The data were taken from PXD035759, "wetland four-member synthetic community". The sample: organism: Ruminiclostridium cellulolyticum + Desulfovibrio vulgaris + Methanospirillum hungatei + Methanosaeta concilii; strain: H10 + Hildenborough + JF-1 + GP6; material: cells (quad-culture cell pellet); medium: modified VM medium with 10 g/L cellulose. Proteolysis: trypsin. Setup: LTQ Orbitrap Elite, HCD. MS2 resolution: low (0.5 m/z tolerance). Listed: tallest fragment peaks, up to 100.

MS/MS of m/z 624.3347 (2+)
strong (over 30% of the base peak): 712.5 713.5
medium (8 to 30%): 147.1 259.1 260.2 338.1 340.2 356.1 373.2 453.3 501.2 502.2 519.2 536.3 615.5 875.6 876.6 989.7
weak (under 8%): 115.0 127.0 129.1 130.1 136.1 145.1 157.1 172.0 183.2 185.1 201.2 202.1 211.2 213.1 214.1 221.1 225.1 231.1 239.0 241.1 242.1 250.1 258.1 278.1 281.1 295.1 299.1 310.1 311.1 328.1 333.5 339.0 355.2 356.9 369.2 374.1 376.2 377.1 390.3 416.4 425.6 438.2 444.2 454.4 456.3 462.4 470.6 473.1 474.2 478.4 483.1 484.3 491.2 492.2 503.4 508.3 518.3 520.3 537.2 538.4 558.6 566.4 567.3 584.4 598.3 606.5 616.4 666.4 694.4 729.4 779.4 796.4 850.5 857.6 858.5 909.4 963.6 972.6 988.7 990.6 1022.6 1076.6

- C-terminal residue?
  That is lysine (K).

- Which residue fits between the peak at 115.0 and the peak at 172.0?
  The gap comes to 57.0. The residue that fits is glycine (G), residue mass 57.0.

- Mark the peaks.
  147.1 y1 | 260.2 y2 | 712.5 y6 | 875.6 y7 | 989.7 y8 | 1076.6 y9 | 115.0 b2 | 172.0 b3 | 259.1 b4 | 536.3 b6 | 129.1 y1-H2O | 241.1 b4-H2O | 356.1 b5-NH3 | 518.3 b6-H2O | 519.2 b6-NH3 | 729.4 b8-NH3 | 231.1 a4 | 373.2 b5 or y3 | 136.1 immonium Y | 520.3 b6-NH3 M+1 | 537.2 b6 M+1 | 713.5 y6 M+1 | 876.6 y7 M+1 | 990.6 y8 M+1

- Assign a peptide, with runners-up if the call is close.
  1) GGGSNYPLELLK	near certain, 99%

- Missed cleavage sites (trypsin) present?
  No missed sites.

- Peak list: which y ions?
  y1, y2, y6, y7, y8 and y9.

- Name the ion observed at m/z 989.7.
  At m/z 989.7 the ion is y8, which denotes the last 8 residues (NYPLELLK), charge 1+.